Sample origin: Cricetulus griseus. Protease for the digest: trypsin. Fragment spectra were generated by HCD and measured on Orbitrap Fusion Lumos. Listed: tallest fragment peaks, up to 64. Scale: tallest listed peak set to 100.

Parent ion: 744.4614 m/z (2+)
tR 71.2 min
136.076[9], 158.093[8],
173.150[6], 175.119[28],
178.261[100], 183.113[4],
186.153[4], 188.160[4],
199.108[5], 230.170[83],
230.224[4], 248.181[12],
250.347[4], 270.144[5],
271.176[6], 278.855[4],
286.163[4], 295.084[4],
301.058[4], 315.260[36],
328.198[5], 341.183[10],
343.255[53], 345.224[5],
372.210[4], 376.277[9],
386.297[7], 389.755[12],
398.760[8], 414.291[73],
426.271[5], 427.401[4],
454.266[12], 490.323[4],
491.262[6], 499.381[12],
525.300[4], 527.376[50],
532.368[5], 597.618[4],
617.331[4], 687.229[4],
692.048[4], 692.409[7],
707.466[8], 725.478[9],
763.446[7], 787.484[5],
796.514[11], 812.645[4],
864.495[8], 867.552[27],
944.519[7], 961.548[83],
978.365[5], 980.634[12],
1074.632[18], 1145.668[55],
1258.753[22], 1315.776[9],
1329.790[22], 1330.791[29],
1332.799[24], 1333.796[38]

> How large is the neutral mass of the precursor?
Taking the proton mass 1.00728 off the m/z and then multiplying by 2 gives 1486.908 Da.

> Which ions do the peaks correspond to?
175.119: y(1) | 345.224: y(3) | 692.409: y(6) | 763.446: y(7) | 864.495: y(8) | 961.548: y(9) | 1074.632: y(10) | 1145.668: y(11) | 343.255: b(1) | 414.291: b(2) | 527.376: b(3) | 725.478: b(5) | 796.514: b(6) | 867.552: b(7) | 980.634: b(8) | 158.093: y(1)-NH3 | 271.176: y(2)-NH3 | 328.198: y(3)-NH3 | 491.262: y(4)-NH3 | 944.519: y(9)-NH3 | 707.466: b(5)-H2O | 315.260: a(1) | 386.297: a(2) | 499.381: a(3) | 199.108: internal PT | 270.144: internal PTA | 341.183: internal PTAA | 454.266: internal PTAAL | 617.331: internal PTAALY | 136.076: Imm-Y | 230.170: whole tag

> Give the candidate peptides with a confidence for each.
(tmt)-LALPTAALYGLR
Est. probability: 99%

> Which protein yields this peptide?
Tensin-2 isoform X3 (Tns2, A0A9J7JC62), residues 697 to 708.

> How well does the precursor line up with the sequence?
Against the calculated m/z of 744.4610, the error is +0.5 ppm.

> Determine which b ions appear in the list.
b1, b2, b3, b5, b6, b7 and b8.

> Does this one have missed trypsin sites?
There are none.